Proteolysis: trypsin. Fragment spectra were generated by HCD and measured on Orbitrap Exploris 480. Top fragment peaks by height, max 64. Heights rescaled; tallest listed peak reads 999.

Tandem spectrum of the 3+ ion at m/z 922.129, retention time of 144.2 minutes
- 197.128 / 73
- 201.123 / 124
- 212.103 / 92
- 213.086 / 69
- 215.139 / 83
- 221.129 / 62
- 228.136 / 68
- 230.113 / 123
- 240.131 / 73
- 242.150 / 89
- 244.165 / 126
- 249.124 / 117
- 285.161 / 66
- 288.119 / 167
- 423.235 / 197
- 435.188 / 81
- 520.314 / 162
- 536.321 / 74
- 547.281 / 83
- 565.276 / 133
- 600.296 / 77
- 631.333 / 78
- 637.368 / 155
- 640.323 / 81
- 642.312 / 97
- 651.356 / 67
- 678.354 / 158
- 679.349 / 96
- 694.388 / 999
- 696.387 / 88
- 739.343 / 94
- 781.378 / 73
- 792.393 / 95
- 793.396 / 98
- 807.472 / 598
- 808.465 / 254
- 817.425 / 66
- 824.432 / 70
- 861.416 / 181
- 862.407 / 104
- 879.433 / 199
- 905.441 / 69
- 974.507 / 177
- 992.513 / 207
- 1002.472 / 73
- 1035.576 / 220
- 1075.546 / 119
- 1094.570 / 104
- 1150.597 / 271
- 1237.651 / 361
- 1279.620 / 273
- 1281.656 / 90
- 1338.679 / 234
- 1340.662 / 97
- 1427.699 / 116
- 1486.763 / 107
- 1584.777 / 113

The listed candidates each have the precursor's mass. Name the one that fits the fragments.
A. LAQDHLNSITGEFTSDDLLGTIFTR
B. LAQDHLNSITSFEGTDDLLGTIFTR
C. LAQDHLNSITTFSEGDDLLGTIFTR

Which one? A, LAQDHLNSITGEFTSDDLLGTIFTR. How many b and y ions does each candidate match? 17 for A, 14 for B and 13 for C.

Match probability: 99%
Assigned peaks:
y6: 694.388
y7: 807.472
y11: 1237.651
b12: 1279.620
b11: 1150.597
y12: 1338.679
y9: 1035.576
b9: 992.513
b8: 879.433
y3: 423.235
b8-H2O: 861.416
b9-H2O: 974.507
int(TGE): 288.119
b6: 678.354
y5: 637.368
b5: 565.276
int(SI): 201.123
b10-H2O: 1075.546
int(FT): 249.124
b8-NH3: 862.407
b7+i: 793.396
b7: 792.393
int(IT): 215.139
b10^2: 547.281
int(TGEF): 435.188
b12^2: 640.323
y4: 536.321
int(IT-H2O): 197.128
int(LN): 228.136
int(FT-CO): 221.129